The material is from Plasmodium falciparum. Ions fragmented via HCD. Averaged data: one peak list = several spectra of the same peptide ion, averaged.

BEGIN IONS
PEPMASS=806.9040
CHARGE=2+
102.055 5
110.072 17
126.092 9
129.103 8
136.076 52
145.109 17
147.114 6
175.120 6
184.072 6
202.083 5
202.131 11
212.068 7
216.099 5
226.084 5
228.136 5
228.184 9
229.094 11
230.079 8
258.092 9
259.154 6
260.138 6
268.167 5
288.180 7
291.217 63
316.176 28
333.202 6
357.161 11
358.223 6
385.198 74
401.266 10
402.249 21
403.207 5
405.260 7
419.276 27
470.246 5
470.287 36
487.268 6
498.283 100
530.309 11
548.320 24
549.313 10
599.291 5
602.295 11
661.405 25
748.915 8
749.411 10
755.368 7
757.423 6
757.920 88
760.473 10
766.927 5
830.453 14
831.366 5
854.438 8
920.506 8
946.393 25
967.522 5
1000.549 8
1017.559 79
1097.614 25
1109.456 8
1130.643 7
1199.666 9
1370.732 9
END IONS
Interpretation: [iTRAQ4plex]-GNS[Phospho]LPC[Carbamidomethyl]VLEQK[iTRAQ4plex]
Match confidence: secure, 99%
Modified residues: an iTRAQ 4-plex tag on the N-terminus, phosphorylation on S3, carbamidomethylation on C6 and an iTRAQ 4-plex tag on K11 | Theoretical neutral mass: 1611.7935 Da | Bond coverage: 10 of 10
Fragment annotation:
| m/z | ion |
|---|---|
| 102.06 | imm. E |
| 145.11 | cleaved tag |
| 202.13 | b1 |
| 258.09 | int(PC[Carbamidomethyl]) |
| 288.18 | a2 |
| 291.22 | y1 |
| 316.18 | b2 |
| 357.16 | int(PC[Carbamidomethyl]V) |
| 385.20 | b3-H3PO4 |
| 401.27 | y2-H2O |
| 402.25 | y2-NH3 |
| 419.28 | y2 |
| 470.25 | int(LPC[Carbamidomethyl]V) |
| 498.28 | b4-H3PO4 |
| 530.31 | y3-H2O |
| 548.32 | y3 |
| 599.29 | int(PC[Carbamidomethyl]VLE) |
| 661.41 | y4 |
| 755.37 | b6-H3PO4 |
| 757.92 | precursor-H3PO4++ |
| 760.47 | y5 |
| 854.44 | b7-H3PO4 |
| 920.51 | y6 |
| 967.52 | b8-H3PO4 |
| 1017.56 | y7 |
| 1130.64 | y8 |
| 1199.67 | y9-H3PO4 |